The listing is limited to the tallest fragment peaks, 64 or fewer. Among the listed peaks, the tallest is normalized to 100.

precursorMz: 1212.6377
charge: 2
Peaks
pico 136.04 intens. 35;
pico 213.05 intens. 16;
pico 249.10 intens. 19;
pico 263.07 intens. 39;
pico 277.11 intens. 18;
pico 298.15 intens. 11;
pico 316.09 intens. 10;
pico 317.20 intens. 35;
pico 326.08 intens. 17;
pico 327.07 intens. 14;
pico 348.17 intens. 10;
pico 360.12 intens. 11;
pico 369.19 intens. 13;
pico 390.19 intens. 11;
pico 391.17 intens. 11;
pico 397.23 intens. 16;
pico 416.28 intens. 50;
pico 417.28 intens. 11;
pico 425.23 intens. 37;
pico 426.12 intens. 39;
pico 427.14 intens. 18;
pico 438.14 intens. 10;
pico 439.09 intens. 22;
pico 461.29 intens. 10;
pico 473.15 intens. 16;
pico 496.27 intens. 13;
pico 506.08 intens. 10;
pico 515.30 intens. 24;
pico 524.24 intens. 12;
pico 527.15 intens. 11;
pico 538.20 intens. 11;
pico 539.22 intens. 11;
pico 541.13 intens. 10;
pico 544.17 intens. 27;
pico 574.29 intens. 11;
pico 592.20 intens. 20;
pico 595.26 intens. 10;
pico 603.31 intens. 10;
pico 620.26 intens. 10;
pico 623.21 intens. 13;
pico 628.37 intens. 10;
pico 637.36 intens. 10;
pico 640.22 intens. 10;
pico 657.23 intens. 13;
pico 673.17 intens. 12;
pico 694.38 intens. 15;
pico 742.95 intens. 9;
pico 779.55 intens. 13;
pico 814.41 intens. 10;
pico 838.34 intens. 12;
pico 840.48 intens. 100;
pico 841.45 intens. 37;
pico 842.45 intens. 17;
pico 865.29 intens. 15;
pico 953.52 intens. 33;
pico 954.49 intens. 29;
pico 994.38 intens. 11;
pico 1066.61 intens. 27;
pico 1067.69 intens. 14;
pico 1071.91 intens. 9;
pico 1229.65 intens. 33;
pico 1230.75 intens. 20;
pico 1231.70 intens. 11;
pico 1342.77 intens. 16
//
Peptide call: FDYINNDEALYLLPDIVVGLK
Confidence: 0.99
Also possible: none
Mods: none | Chemical formula: C114H174N24O34 | Protein match: Methyltransferase type 11 (Tery_2390, Q112G6) | Protein positions: 126-146 | Precursor neutral mass: 2423.261 Da
Peak identities: [(136.04, "imm. Y"), (263.07, "b2"), (317.20, "y3"), (416.28, "y4"), (417.28, "y4 13C"), (426.12, "b3"), (515.30, "y5"), (539.22, "b4"), (628.37, "y6"), (840.48, "y8"), (841.45, "y8 13C"), (865.29, "b7-17"), (953.52, "y9"), (994.38, "b8-17"), (1066.61, "y10"), (1067.69, "y10 13C"), (1229.65, "y11"), (1230.75, "y11 13C"), (1342.77, "y12")]

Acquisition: This one is from Trichodesmium erythraeum IMS101. Sample details: strain: IMS101. Digested with trypsin. Mass spectrometer: Orbitrap Fusion. Low-resolution MS/MS; allow 0.5 m/z on fragment masses.